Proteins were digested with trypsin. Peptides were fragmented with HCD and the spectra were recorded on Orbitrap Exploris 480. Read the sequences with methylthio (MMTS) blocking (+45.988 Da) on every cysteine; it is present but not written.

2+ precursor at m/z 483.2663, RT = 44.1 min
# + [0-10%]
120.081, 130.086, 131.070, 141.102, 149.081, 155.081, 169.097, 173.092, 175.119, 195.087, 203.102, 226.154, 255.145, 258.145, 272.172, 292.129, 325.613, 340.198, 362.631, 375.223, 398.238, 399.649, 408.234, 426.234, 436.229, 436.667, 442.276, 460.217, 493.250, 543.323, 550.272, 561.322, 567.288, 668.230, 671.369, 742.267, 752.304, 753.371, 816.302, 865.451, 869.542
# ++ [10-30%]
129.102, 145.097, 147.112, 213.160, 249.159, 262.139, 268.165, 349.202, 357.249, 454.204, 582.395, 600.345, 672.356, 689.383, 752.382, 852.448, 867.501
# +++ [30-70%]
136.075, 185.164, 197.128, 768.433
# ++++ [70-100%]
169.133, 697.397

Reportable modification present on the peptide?
No reportable modification.

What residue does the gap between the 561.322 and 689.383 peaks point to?
A gap of 128.061 fits glutamine (Q), residue mass 128.059.

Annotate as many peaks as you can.
147.112 y1 | 262.139 y2 | 375.223 y3 | 561.322 y5 | 689.383 y6 | 852.448 y7 | 129.102 y1-H2O | 130.086 y1-NH3 | 671.369 y6-H2O | 672.356 y6-NH3 | 249.159 a2 | 136.075 imm Y

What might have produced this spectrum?
IYQSVIDK (99%)

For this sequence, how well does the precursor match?
m/z (calc) = 483.2687; error = -5.1 ppm.

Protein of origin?
CTP synthase (AXG93_1923s1840, A0A176VDH8), residues 93 to 100 (shared; other genes: 1).